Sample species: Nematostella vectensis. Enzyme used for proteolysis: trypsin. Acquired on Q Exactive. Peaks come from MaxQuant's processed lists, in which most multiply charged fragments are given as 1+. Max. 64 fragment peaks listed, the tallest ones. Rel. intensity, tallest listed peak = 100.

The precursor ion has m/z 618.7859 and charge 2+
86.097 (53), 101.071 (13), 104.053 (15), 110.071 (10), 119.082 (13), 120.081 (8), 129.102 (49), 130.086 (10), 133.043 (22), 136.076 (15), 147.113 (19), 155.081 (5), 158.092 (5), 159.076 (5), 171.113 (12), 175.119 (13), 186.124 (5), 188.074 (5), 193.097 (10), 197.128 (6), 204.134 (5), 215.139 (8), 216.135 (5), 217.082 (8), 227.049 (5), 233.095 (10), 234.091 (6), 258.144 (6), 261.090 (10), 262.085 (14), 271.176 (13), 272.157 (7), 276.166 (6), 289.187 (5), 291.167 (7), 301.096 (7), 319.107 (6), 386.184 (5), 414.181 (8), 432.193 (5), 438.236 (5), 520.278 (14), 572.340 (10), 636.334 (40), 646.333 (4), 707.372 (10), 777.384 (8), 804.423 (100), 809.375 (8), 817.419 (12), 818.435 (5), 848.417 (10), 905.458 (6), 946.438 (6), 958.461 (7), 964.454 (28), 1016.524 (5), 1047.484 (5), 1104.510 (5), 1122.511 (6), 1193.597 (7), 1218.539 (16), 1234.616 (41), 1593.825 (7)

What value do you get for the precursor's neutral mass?
First m/z − 1.00728, then × 2: 1235.557 Da.

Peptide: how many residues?
Peptide length = 10 residues.

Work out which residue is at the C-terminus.
It is lysine (K).

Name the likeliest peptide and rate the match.
MEQAMEELQK
How sure: 0.99
Close rivals: -

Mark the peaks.
- 86.097: imm L/I
- 101.071: imm Q
- 104.053: imm M
- 129.102: y1-H2O
- 130.086: y1-NH3
- 147.113: y1
- 233.095: a2
- 258.144: y2-NH3
- 261.090: b2
- 646.333: y5
- 777.384: y6
- 848.417: y7
- 958.461: y8-H2O

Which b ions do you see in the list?
b2.